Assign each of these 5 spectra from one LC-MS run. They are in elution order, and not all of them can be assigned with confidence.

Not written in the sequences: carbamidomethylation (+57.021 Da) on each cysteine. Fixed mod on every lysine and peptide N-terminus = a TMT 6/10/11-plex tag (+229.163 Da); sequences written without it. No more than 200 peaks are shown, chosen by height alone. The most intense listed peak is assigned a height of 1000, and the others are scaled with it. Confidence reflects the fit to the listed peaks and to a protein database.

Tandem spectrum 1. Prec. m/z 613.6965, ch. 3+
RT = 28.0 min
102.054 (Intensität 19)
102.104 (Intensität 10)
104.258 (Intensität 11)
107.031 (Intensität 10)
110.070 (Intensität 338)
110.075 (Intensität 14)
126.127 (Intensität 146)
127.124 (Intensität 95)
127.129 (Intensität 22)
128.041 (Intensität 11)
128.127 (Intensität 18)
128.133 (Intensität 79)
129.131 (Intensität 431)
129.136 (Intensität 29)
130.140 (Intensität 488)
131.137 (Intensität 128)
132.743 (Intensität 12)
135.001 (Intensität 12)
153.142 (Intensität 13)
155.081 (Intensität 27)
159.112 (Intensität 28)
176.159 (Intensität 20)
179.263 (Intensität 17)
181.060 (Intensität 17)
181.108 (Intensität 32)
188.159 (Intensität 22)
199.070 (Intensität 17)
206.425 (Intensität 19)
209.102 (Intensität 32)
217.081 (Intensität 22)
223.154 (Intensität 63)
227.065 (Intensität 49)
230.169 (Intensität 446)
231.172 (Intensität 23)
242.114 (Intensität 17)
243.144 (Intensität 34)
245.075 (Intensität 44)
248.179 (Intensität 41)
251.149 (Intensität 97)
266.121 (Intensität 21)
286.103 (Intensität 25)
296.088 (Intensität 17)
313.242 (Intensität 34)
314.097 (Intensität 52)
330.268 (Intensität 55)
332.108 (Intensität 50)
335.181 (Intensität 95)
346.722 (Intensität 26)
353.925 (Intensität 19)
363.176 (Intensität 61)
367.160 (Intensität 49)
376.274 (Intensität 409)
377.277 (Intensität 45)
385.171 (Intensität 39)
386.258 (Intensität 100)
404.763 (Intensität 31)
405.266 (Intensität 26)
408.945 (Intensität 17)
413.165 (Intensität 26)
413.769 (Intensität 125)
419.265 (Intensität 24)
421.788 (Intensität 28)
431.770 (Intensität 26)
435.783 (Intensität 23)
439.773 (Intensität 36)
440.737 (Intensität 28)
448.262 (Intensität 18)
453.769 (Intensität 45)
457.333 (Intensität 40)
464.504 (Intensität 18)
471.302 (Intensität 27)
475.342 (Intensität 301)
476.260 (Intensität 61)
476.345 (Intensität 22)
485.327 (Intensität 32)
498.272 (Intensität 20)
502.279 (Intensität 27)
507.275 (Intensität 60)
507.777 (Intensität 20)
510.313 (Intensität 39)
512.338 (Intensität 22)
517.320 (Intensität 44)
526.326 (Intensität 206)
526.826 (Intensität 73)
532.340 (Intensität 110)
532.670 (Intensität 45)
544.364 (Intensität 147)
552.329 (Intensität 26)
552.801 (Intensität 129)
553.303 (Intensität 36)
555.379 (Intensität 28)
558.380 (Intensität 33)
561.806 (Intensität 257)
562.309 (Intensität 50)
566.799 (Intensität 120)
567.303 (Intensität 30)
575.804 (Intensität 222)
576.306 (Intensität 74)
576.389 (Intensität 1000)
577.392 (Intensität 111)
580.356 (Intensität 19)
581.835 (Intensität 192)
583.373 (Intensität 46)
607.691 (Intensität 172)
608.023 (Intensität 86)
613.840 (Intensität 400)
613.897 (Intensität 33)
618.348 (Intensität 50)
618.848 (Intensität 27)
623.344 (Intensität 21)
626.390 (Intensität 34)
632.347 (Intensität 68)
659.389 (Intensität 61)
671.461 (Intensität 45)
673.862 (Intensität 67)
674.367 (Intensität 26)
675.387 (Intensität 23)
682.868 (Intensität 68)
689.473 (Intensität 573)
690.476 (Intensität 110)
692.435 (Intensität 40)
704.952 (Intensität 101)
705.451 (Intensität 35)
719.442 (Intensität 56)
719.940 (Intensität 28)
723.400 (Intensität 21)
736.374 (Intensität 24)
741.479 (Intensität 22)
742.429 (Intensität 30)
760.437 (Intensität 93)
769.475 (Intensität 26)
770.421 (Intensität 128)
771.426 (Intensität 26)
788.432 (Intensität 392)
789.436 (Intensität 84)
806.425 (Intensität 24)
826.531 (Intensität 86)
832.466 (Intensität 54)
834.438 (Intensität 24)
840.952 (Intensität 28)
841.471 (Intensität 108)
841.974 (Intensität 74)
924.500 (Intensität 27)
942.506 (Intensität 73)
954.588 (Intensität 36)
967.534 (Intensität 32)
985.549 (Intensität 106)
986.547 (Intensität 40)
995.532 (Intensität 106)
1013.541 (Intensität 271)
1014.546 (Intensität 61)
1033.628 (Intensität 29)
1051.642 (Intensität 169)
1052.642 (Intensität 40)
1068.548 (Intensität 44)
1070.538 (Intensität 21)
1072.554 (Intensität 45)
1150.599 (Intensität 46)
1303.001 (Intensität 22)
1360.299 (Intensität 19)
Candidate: SDRLAVGFSTTVK
Probability: 0.30
Peak labels: reporter ion 126.127 | reporter ion 127.124 | reporter ion 127.129 | reporter ion 128.127 | reporter ion 128.133 | reporter ion 129.131 | reporter ion 129.136 | reporter ion 130.140 | reporter ion 131.137 | tag ion 230.169 | tag ion 13C 231.172 | y1+ 376.274 | y1+ 13C 377.277 | y2-H2O+ 457.333 | y2+ 475.342 | y2+ 13C 476.345 | y3-H2O+ 558.380 | y3+ 576.389 | y3+ 13C 577.392 | prec-H2O+++ 607.691 | prec-H2O+++ 13C 608.023 | b10-H2O++ 623.344 | b10++ 632.347 | b11-H2O++ 673.862 | b11-H2O++ 13C 674.367 | b11++ 682.868 | b12-H2O++ 723.400

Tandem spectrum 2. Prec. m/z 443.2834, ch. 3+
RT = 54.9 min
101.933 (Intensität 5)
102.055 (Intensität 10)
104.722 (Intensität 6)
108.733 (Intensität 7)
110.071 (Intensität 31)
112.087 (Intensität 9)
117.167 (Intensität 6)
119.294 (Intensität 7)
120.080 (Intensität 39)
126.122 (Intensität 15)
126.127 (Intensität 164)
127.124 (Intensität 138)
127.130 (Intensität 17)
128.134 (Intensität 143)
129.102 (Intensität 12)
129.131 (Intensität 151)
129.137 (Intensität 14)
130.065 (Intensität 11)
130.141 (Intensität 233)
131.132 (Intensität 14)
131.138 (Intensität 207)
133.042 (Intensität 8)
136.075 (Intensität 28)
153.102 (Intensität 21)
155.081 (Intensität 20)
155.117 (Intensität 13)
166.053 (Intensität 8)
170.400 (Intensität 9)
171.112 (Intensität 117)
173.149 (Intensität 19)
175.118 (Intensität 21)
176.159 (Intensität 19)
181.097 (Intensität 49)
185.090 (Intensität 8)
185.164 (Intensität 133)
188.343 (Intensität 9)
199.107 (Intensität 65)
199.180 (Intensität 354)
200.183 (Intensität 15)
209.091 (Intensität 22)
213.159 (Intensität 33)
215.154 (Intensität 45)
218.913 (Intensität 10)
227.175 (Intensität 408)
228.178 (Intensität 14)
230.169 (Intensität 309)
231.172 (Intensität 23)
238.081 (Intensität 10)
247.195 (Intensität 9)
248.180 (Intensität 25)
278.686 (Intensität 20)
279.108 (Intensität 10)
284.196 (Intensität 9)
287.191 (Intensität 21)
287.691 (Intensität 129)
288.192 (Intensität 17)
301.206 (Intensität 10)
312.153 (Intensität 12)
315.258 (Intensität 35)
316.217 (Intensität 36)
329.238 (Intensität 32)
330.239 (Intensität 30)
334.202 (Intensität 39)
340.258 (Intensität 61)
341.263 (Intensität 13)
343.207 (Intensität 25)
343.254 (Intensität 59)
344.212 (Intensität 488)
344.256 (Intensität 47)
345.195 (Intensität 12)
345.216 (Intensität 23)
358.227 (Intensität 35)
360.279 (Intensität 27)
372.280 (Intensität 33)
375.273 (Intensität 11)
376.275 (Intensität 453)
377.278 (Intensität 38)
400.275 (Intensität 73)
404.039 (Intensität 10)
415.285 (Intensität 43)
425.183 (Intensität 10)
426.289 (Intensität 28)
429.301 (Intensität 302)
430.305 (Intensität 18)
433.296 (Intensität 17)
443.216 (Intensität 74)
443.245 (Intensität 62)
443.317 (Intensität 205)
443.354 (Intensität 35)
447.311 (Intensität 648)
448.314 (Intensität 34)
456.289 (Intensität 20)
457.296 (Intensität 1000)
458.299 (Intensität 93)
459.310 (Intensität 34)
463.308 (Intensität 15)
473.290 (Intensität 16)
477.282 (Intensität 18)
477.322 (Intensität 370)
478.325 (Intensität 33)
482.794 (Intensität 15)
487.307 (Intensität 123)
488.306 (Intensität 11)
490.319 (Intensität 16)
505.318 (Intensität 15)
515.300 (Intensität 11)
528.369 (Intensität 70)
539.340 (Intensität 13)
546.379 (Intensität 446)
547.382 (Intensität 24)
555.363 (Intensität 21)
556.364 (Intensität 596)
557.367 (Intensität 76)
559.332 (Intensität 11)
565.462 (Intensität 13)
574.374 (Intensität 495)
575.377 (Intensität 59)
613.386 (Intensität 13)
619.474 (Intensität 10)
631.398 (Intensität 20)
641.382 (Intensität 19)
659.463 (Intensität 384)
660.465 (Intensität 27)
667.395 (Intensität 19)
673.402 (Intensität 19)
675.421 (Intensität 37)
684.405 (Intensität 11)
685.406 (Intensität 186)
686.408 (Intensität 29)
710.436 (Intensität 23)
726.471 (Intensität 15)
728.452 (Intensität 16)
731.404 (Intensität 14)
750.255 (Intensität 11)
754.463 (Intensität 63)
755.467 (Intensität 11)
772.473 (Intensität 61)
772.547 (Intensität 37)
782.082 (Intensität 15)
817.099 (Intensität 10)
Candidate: LGVGEGLPK
Probability: 0.50
Could also be: LGGVEGLPK 0.05
The peaks leave doubt about the order of one residue pair.
Peak labels for the first candidate: Imm-E 102.055 | reporter ion 126.122 | reporter ion 126.127 | reporter ion 127.124 | reporter ion 127.130 | reporter ion 128.134 | reporter ion 129.131 | reporter ion 129.137 | reporter ion 130.141 | reporter ion 131.132 | reporter ion 131.138 | tag ion 230.169 | tag ion 13C 231.172 | a1+ 315.258 | b1+ 343.254 | a2+ 372.280 | y1+ 376.275 | y1+ 13C 377.278 | b2+ 400.275 | a4+ 528.369 | b4+ 556.364 | b4+ 13C 557.367 | b5-H2O+ 667.395 | b5+ 685.406 | b5+ 13C 686.408 | y5-H2O+ 754.463 | y5-H2O+ 13C 755.467 | y5+ 772.473

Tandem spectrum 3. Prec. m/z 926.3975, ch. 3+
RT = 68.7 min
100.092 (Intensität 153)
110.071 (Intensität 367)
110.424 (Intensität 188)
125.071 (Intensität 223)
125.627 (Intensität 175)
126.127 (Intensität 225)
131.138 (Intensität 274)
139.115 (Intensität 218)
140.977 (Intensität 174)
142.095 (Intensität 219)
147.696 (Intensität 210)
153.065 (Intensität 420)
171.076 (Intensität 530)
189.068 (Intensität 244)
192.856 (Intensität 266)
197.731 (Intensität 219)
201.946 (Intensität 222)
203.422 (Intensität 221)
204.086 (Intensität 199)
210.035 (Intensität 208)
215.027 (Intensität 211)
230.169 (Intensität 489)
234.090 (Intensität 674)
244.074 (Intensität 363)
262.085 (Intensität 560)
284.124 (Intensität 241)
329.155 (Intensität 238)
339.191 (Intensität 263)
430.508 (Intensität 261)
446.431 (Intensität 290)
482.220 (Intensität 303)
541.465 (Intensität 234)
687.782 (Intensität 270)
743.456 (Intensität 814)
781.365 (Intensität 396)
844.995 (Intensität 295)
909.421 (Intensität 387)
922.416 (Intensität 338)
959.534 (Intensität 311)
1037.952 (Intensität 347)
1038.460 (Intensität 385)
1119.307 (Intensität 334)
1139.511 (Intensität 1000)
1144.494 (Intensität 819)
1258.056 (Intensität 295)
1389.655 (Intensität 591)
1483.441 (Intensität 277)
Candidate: no reliable match

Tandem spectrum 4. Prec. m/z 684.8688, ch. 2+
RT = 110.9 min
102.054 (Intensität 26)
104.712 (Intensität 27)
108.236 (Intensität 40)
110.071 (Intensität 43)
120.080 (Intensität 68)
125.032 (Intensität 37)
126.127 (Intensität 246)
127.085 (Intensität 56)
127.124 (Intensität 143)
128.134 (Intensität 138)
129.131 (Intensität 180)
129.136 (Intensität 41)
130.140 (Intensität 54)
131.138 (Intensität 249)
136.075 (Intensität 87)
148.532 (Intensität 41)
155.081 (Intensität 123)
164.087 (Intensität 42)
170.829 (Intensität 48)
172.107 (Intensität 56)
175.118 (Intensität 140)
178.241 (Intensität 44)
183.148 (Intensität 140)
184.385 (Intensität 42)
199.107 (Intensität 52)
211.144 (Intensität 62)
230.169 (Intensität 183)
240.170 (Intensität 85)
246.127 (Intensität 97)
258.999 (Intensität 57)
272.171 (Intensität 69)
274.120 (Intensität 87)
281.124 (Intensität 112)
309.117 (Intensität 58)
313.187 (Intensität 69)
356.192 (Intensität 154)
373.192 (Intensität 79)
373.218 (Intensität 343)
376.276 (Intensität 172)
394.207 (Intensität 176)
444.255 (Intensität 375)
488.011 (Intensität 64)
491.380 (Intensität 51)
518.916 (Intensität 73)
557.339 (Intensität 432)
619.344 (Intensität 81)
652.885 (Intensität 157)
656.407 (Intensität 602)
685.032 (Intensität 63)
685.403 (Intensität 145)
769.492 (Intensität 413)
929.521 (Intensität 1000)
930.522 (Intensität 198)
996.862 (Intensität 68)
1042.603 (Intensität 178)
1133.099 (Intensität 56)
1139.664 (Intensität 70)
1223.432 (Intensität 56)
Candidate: unidentified

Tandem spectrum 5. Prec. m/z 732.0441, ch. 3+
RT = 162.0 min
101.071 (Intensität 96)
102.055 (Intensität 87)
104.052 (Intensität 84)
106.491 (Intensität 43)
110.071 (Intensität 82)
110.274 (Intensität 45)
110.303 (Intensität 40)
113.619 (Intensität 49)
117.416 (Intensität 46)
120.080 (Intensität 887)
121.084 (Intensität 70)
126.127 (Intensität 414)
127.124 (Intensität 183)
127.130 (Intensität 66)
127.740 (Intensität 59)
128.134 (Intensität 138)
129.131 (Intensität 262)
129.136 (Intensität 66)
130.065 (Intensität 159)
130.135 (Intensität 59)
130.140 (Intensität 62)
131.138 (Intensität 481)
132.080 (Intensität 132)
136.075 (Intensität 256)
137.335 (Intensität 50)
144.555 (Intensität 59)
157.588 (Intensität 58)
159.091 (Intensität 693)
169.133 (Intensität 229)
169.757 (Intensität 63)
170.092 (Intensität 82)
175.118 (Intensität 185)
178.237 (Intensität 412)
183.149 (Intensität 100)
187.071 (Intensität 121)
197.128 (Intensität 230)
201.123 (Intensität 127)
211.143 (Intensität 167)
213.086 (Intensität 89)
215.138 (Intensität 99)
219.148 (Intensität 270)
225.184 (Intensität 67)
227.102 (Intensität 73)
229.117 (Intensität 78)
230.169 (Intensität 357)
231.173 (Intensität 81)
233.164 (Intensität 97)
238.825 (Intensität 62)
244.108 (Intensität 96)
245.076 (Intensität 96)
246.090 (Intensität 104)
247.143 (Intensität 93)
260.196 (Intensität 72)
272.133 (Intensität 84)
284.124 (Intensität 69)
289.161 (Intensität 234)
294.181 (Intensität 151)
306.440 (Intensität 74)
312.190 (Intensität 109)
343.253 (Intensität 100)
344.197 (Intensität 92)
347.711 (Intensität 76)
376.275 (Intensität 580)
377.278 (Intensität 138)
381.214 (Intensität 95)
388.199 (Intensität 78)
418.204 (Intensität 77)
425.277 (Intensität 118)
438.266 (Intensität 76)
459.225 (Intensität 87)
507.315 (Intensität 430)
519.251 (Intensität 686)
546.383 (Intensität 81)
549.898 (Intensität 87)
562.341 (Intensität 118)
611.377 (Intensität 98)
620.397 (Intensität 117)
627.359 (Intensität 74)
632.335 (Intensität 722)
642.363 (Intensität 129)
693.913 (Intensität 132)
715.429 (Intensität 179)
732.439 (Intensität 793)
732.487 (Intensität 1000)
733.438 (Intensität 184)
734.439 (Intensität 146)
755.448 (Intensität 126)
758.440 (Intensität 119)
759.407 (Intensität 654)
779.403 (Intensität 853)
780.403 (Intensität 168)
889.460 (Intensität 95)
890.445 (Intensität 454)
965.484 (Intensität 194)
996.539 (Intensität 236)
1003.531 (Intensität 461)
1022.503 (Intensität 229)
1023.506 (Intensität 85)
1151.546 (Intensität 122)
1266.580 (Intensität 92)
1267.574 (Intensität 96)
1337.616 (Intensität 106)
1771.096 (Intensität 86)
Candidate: none found

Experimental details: The sample was prepared from Felis catus. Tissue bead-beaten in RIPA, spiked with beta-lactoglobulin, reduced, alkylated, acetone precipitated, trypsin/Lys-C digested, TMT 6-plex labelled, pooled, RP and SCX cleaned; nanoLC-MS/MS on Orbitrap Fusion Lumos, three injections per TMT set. Sample conditions: material: kidney cortex. The protein sample was treated with trypsin for digestion. The instrument in this experiment was Orbitrap Fusion Lumos.